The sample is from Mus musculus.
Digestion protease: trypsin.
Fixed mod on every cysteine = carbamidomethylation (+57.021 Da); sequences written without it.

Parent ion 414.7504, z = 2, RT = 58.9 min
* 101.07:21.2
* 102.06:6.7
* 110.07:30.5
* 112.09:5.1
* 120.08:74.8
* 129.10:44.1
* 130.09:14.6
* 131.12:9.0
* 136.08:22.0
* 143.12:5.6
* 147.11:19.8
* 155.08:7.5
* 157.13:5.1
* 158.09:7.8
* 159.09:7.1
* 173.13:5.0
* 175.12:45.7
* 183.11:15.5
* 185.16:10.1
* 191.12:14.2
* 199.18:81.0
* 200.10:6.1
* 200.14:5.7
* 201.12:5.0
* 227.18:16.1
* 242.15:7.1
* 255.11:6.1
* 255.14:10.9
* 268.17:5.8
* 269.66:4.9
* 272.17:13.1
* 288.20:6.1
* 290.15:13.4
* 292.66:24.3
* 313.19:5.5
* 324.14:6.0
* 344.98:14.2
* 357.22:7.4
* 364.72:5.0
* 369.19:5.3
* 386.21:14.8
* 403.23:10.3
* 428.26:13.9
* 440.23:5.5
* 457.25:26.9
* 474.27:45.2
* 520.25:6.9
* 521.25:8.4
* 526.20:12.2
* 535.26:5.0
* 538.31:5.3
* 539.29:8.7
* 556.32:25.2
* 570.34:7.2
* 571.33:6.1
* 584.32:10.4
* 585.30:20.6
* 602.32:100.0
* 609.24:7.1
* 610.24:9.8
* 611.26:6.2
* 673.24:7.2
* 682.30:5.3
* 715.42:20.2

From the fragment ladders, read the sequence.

At charge 2+, a precursor m/z of 414.7504 gives a neutral mass of 827.486 Da.

y fragments, read from the C-terminus, starting with one water and one proton (19.018):
y1 175.12: +156.10 = R
y2 290.15: +115.03 = a mass that would fit D
y3 403.23: +113.08 = L/I
y4 474.27: +71.04 = A
y5 602.32: +128.05 = Q
Step from the last y ion to MH+: 226.17 = a mass that would fit L/I + L/I

Partial sequence: [gap 226.17]QAL[gap 115.03]R. L = Leu or Ile.

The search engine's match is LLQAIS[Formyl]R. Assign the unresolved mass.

LL accounts for the 226.17 gap (calc. 226.168).
S[Formyl] accounts for the 115.03 gap (calc. 115.027).
Whole peptide: calculated 827.487 Da, measured 827.486.

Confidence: strong
Peak assignments:
175.12 → y1
290.15 → y2
403.23 → y3
474.27 → y4
602.32 → y5
227.18 → b2
158.09 → y1-NH3
584.32 → y5-H2O
585.30 → y5-NH3
292.66 → y5-H2O^2
199.18 → a2
313.19 → LQA internal
101.07 → Imm-Q
112.09 → Imm-R-NH3